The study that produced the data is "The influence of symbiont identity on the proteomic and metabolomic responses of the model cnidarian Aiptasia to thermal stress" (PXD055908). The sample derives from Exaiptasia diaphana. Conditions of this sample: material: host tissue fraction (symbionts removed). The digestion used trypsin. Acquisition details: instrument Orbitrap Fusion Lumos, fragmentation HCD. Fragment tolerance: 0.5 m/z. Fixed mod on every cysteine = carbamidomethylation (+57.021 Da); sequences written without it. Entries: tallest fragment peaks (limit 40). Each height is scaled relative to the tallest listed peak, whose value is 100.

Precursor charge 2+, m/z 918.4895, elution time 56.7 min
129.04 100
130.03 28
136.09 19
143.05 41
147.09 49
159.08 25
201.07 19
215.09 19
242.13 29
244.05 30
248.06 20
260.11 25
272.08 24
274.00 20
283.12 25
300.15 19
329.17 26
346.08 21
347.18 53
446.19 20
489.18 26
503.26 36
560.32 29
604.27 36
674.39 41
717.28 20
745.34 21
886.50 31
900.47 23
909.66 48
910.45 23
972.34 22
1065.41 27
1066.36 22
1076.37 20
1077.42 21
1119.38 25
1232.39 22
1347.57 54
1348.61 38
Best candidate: KLSCPGQSNFLTGVSIK 99%
Modifications: only the fixed ones; Calculated mass: 1834.9611 Da; Explained intensity: 62%; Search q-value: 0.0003
Ion assignments:
129.04 → y1-H2O+
147.09 → y1+
242.13 → b2+
260.11 → y2+
329.17 → b3+
347.18 → y3+
446.19 → y4+
489.18 → b4+
503.26 → y5+
560.32 → b10++
604.27 → y6+
674.39 → y13++
717.28 → y7+
745.34 → b14++ or y14-H2O++
909.66 → p-H2O++
972.34 → b9+
1065.41 → y10+
1066.36 → y10+ isotope
1119.38 → b10+
1347.57 → y13+
1348.61 → y13+ isotope